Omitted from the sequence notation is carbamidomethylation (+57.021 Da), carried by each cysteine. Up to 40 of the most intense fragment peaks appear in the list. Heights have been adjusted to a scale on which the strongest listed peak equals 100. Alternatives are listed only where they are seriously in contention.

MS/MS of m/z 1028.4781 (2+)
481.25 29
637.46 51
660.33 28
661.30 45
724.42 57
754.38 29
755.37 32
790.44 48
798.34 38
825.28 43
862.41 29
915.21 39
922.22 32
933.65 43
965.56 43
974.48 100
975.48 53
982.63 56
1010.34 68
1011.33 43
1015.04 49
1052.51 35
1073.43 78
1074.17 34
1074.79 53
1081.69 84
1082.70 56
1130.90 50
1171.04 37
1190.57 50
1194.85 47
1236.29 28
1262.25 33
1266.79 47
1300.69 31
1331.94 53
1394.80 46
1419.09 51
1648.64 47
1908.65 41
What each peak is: 637.46 y5; 724.42 y6; 862.41 b8; 933.65 y17²⁺; 982.63 y8; 1081.69 y9; 1082.70 y9 iso1; 1194.85 y10; 1394.80 y12
Proposed peptide: (+43.01)-M(+15.99)EGDAVEAIVEESETFIK
P(correct): 35%
Precursor neutral mass: 2054.942 Da

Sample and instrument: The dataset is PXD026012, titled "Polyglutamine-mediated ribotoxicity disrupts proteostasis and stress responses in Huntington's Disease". Species in the dataset: Homo sapiens and Mus musculus. The sample: method: CID, ion trap MS/MS peak list (MaxQuant). Cleavage enzyme: trypsin. Fragment m/z values are accurate only to about 0.5.